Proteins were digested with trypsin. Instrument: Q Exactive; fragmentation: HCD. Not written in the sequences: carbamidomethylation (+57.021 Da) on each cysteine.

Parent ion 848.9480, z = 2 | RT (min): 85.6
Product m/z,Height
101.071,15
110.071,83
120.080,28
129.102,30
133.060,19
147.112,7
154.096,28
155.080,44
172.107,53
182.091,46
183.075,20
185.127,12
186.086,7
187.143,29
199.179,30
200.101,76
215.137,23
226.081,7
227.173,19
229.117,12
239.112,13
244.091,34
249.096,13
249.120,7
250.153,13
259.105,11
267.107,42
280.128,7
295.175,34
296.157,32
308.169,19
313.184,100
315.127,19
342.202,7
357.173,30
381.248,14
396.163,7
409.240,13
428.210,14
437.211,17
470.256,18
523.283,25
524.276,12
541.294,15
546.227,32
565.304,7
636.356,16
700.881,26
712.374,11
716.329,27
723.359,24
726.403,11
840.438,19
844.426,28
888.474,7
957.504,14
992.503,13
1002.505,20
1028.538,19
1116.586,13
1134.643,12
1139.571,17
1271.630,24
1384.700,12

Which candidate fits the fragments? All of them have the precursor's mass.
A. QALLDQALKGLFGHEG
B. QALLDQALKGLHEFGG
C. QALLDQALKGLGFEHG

Answer: B (QALLDQALKGLHEFGG).

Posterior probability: 99%
Annotation:
ion	m/z
a1	101.071
H immonium	110.071
F immonium	120.080
y2	133.060
a2	172.107
b2-H2O	182.091
b2-NH3	183.075
int. AL	185.127
int. LL-CO	199.179
b2	200.101
int. LL	227.173
int. LD	229.117
int. HE-CO	239.112
int. DQ	244.091
int. HE-H2O	249.096
int. HE	267.107
y3	280.128
b3-H2O	295.175
b3-NH3	296.157
int. GLH	308.169
b3	313.184
int. DQA	315.127
int. LLD	342.202
int. LDQ	357.173
b4-NH3	409.240
int. LDQA	428.210
int. GLHE	437.211
y9-H2O^2	470.256
b5-H2O	523.283
b5	541.294
y5	546.227
b12-NH3^2	636.356
b13-NH3^2	700.881
y7	716.329
b7-NH3	723.359
parent-NH3^2	840.438
y8	844.426
y9	957.504
y10	1028.538
b11-NH3	1134.643
y11-NH3	1139.571
y12	1271.630
y13	1384.700